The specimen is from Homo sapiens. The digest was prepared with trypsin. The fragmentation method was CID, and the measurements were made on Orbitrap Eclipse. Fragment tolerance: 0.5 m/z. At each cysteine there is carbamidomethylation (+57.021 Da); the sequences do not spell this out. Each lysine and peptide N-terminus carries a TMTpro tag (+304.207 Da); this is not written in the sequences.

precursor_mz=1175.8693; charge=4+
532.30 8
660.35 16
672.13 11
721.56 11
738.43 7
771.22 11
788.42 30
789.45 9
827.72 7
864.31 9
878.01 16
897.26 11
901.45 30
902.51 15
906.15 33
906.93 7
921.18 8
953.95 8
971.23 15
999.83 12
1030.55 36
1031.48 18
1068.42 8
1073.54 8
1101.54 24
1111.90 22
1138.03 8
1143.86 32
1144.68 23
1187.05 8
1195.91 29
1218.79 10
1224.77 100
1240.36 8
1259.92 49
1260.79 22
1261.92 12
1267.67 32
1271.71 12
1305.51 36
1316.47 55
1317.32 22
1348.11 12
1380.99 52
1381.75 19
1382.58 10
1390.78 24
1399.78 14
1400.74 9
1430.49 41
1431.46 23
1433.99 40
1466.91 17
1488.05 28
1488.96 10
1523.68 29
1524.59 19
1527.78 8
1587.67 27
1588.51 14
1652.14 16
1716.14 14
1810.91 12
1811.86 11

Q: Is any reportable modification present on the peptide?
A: No modifications to list.

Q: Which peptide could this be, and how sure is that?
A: QIQQLEAQVVVLEQSHSPAQLEVDAQQQQLELQQEVER
Match confidence: 0.99
Alternative assignments: nothing close

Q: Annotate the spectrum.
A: 532.30 y4, 660.35 y5, 672.13 b9++, 721.56 b10++, 788.42 y6, 789.45 y6 iso1, 827.72 b12++, 864.31 y14++, 901.45 y7, 902.51 y7 iso1, 971.23 y16++, 999.83 b15++, 1030.55 y8, 1031.48 y8 iso1, 1068.42 b16++, 1111.90 b17++, 1143.86 y9, 1144.68 y9 iso1, 1195.91 b19++, 1240.36 y21++, 1259.92 b20++, 1271.71 y10, 1316.47 b21++, 1380.99 b22++, 1399.78 y11, 1400.74 y11 iso1, 1430.49 b23++, 1488.05 b24++, 1523.68 b25++, 1527.78 y12, 1587.67 b26++

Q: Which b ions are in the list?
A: b9, b10, b12, b15, b16, b17, b19, b20, b21, b22, b23, b24, b25 and b26.

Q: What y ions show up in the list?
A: y4, y5, y6, y7, y8, y9, y10, y11, y12, y14, y16 and y21.